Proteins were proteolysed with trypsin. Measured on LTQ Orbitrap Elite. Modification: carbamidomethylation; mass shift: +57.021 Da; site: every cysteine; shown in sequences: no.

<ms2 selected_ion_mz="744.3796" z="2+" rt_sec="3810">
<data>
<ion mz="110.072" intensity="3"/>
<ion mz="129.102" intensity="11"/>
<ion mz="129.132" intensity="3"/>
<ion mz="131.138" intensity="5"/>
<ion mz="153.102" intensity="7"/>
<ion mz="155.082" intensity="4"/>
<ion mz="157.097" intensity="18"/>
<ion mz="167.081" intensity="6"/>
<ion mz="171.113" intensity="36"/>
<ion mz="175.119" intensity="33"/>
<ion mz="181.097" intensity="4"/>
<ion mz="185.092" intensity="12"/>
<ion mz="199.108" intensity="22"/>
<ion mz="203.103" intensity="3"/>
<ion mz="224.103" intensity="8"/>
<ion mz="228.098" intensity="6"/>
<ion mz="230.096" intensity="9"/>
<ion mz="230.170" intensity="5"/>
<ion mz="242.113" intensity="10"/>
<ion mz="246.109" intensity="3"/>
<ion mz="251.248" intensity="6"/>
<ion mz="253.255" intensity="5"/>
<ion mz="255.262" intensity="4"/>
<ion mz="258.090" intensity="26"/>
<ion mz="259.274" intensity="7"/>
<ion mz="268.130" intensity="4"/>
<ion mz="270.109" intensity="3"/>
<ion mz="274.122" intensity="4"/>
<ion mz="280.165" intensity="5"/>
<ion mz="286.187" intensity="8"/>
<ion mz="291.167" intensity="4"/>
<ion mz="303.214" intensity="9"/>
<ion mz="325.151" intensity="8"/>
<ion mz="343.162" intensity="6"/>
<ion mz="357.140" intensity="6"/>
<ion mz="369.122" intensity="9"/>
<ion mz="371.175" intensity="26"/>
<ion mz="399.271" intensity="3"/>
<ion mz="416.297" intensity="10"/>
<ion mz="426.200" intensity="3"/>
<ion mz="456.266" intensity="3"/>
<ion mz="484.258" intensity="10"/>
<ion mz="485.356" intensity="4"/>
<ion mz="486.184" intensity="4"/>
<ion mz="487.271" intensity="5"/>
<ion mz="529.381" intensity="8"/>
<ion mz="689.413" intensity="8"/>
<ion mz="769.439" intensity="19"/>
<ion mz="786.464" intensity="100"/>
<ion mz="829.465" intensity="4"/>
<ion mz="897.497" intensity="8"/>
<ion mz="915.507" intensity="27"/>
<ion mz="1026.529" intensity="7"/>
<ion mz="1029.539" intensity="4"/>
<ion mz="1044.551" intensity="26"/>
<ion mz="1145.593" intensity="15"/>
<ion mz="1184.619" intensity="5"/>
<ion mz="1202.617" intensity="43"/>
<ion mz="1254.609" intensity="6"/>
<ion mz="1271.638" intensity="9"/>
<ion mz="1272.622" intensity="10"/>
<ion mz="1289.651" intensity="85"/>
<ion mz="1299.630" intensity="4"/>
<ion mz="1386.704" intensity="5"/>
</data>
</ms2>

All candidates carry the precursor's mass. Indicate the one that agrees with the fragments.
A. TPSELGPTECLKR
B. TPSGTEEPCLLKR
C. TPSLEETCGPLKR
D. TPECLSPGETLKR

B, peptide TPSGTEEPCLLKR. Matches (b and y ions) = 7 for A, 14 for B, 7 for C and 6 for D.

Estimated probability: 99%
Fragment ions:
m/z 786.464: y6
m/z 1289.651: y11
m/z 1202.617: y10
m/z 171.113: a2
m/z 175.119: y1
m/z 915.507: y7
m/z 1044.551: y8
m/z 258.090: internal PC
m/z 371.175: internal PCL
m/z 199.108: b2
m/z 769.439: y6-NH3
m/z 157.097: internal PS-CO
m/z 1145.593: y9
m/z 185.092: internal PS
m/z 1272.622: y11-NH3
m/z 242.113: internal PSG
m/z 416.297: y3
m/z 484.258: internal PCLL
m/z 303.214: y2
m/z 1271.638: y11-H2O
m/z 230.096: internal PC-CO
m/z 224.103: internal PSG-H2O
m/z 689.413: y5
m/z 325.151: b4-H2O
m/z 286.187: y2-NH3
m/z 897.497: y7-H2O
m/z 529.381: y4
m/z 343.162: b4
m/z 228.098: internal SGT-H2O
m/z 167.081: internal PS-H2O
m/z 1386.704: y12
m/z 1184.619: y10-H2O
m/z 181.097: b2-H2O
m/z 268.130: b3-H2O
m/z 274.122: internal CL
m/z 246.109: internal SGT
m/z 399.271: y3-NH3
m/z 426.200: b5-H2O